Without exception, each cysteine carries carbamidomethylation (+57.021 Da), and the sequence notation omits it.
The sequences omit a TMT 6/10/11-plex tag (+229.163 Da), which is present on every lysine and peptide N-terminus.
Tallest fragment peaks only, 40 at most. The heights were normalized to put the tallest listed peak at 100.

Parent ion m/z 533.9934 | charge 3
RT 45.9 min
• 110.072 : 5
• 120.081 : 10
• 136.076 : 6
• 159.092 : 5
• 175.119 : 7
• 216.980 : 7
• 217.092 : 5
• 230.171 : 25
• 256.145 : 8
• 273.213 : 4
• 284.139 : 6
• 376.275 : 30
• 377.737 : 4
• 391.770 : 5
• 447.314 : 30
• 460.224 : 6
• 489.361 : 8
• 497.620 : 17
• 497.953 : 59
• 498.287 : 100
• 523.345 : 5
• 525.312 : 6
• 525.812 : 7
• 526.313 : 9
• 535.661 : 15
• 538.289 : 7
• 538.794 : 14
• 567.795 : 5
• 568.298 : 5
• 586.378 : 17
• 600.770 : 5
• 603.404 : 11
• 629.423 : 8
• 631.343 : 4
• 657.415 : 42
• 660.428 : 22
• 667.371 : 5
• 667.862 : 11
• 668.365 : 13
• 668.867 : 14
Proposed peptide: VSLGAPWGGVAK
Posterior probability: 99%
Alternatives: nothing close
Modified residues: only the fixed ones
Share of listed intensity explained: 33%
Cleavages seen: 6 of 11
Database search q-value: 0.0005
Species: Rattus norvegicus
Neutral mass: 1598.958 Da
Identified fragments: b5 657.42, y2 447.31, y1 376.28, cleaved tag 230.17, y5 660.43, b4 586.38, y4 603.40, a5 629.42, immonium W 159.09

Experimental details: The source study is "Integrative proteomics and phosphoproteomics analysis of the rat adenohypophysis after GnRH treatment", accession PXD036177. The biological material was derived from Rattus norvegicus. Experimental condition: material: adenohypophysis; multiplexed conditions: negative control and GnRH (gonadorelin) treated. The proteins underwent trypsin digestion. Instrument = Q Exactive HF; fragmentation = HCD.